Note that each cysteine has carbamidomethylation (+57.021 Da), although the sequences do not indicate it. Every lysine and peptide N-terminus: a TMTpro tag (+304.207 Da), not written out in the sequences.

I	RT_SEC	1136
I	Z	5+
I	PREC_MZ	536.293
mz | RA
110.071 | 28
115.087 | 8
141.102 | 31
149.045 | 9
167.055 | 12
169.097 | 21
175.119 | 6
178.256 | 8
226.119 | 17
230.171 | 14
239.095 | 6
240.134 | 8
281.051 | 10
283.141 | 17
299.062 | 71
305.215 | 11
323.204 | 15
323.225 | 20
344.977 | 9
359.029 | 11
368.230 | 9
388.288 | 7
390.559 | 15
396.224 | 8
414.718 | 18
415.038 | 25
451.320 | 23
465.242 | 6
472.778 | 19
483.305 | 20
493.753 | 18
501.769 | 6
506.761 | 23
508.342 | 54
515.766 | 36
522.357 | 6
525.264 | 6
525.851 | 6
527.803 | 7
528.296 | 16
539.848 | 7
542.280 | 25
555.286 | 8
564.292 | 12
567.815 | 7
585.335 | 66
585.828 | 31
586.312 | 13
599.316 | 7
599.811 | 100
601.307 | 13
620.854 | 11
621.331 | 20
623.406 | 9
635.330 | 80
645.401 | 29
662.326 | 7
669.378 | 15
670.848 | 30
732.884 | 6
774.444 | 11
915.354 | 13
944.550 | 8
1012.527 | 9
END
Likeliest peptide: HRDDTTPAAAPAPQGLEHGK, secure, 99%
Modified residues: only the fixed ones; Molecular formula: C103[13C]14H187N31[15N]4O36; Bond coverage: 14 of 19; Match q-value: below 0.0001; Protein's organism: Mus musculus; Order taken from the database: H1-D4, P13-Q14, G15-L16
What each peak is: 110.071 (imm H), 141.102 (int PA-CO), 169.097 (int PA), 226.119 (int PQ), 240.134 (int PAA), 283.141 (int PQG), 305.215 (cleaved tag), 323.204 (y3 2+), 390.559 (y8 3+), 396.224 (int PQGL), 414.718 (b4 2+), 451.320 (y1), 465.242 (b5 2+), 472.778 (y6 2+), 506.761 (b6-H2O 2+), 508.342 (y2), 515.766 (b6 2+), 525.264 (int PQGLE), 527.803 (y7-H2O 2+), 528.296 (y7-NH3 2+), 555.286 (b7-H2O 2+), 564.292 (b7 2+), 585.335 (y8 2+), 599.811 (b8 2+), 620.854 (y9 2+), 635.330 (b9 2+), 645.401 (y3), 662.326 (int PQGLEH), 669.378 (y10 2+), 670.848 (b10 2+), 774.444 (y4), 944.550 (y6)

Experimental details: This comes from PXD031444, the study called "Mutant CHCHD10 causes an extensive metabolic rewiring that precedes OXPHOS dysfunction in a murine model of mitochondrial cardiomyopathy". Sampled organism(s): Mus musculus. Recorded for this sample: material: heart. Cleaved with trypsin. Peptides were fragmented with HCD and the spectra were recorded on Orbitrap Fusion Lumos.